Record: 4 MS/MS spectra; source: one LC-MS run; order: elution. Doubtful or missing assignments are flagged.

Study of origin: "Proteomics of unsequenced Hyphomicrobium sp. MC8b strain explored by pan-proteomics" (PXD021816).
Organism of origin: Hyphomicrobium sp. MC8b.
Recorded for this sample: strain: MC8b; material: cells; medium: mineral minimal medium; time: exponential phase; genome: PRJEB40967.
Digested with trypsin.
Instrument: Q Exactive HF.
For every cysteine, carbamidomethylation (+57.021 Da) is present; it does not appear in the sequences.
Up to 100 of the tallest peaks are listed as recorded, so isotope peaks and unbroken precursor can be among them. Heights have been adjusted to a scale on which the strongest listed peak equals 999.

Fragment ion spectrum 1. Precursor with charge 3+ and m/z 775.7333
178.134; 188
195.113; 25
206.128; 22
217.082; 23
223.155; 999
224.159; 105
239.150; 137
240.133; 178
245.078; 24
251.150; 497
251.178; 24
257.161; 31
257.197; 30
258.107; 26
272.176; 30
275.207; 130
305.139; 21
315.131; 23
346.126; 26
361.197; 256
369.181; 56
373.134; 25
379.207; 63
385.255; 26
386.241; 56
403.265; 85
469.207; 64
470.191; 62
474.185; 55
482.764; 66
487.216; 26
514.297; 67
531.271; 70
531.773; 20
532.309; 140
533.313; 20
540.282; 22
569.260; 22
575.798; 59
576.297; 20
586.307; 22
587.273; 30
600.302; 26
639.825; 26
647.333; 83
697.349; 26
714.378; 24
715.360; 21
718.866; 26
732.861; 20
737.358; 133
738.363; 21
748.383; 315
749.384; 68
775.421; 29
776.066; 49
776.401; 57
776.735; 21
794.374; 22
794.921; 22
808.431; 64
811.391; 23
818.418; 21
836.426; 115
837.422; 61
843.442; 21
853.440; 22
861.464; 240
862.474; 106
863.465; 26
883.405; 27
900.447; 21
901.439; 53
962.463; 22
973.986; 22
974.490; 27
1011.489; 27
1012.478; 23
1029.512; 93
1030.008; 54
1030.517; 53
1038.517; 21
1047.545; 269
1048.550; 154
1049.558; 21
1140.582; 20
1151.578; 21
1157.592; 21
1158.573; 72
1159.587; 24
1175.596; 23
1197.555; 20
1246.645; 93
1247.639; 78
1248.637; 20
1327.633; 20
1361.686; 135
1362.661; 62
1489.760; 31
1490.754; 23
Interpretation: unidentified

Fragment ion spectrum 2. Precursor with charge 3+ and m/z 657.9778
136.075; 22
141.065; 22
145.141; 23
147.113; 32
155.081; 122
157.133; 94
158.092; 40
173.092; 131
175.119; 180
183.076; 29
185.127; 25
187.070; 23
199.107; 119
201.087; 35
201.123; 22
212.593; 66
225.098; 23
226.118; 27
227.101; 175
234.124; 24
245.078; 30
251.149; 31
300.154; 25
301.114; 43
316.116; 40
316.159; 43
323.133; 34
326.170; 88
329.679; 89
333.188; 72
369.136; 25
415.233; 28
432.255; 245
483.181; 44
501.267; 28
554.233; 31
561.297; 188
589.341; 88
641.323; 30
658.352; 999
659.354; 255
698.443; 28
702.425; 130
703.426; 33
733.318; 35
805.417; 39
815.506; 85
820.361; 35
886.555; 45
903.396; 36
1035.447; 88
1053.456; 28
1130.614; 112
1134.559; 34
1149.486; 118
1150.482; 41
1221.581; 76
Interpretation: unknown

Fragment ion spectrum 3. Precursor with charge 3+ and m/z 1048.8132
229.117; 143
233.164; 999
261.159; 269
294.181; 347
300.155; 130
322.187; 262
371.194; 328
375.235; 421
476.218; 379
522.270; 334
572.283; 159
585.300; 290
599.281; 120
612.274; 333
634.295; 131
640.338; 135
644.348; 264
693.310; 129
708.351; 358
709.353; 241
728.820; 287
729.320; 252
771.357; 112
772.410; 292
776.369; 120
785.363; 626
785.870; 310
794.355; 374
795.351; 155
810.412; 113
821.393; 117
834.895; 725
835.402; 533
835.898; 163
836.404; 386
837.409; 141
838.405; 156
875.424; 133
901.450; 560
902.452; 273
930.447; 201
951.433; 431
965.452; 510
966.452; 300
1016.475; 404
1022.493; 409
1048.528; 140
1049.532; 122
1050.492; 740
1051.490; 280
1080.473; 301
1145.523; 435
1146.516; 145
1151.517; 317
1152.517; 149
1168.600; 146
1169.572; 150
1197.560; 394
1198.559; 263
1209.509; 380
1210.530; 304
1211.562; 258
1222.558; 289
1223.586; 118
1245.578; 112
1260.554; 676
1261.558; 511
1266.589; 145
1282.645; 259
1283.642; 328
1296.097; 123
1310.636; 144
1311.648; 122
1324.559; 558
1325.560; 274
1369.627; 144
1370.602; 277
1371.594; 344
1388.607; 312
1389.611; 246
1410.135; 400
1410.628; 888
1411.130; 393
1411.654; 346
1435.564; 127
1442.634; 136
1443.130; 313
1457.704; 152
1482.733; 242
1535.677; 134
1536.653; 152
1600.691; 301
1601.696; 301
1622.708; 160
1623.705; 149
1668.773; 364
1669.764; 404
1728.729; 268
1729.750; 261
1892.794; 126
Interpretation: FLPDQDRPNAGVFSFQDEDEQWM(+15.99)SLR isolated at M+1, 85%
Matched peaks: 233.164 a2, 261.159 b2, 375.235 y3, 522.270 y4, 612.274 int(PDQDR), 644.348 y5-CH4SO, 708.351 y5, 709.353 y5 iso1, 772.410 y6-CH4SO, 901.450 b16-H2O 2+, 965.452 y7, 966.452 y7 iso1, 1016.475 y8-CH4SO, 1080.473 y8, 1145.523 b20-H2O 2+, 1209.509 y9, 1211.562 b11, 1260.554 y10-CH4SO, 1261.558 y10-CH4SO iso1, 1282.645 a12, 1283.642 a12 iso1, 1310.636 b12, 1311.648 b12 iso1, 1324.559 y10, 1325.560 y10 iso1, 1388.607 y11-CH4SO, 1389.611 y11-CH4SO iso1, 1435.564 y11-NH3, 1457.704 b13, 1535.677 y12-CH4SO, 1622.708 y13-CH4SO, 1623.705 y13-CH4SO iso1

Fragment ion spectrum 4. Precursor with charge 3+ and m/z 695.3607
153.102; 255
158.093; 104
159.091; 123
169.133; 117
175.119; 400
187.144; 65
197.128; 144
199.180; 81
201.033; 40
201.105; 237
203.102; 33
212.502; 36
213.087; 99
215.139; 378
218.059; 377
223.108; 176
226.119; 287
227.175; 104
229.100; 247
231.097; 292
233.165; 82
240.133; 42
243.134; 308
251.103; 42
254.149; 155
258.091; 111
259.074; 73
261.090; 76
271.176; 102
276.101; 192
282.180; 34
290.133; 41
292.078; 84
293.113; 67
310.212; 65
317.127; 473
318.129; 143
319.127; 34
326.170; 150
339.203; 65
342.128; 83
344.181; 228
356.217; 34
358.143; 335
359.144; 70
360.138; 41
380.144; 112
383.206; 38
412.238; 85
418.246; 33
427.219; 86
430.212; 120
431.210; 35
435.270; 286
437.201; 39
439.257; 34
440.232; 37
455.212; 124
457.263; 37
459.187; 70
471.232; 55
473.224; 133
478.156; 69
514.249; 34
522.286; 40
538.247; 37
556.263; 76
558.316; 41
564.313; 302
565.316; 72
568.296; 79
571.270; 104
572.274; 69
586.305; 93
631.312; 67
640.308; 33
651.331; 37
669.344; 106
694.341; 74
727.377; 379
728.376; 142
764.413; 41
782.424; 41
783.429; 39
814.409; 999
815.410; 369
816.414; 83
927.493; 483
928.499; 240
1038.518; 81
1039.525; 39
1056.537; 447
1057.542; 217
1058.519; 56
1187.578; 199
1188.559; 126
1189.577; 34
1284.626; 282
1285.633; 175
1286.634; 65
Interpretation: no confident match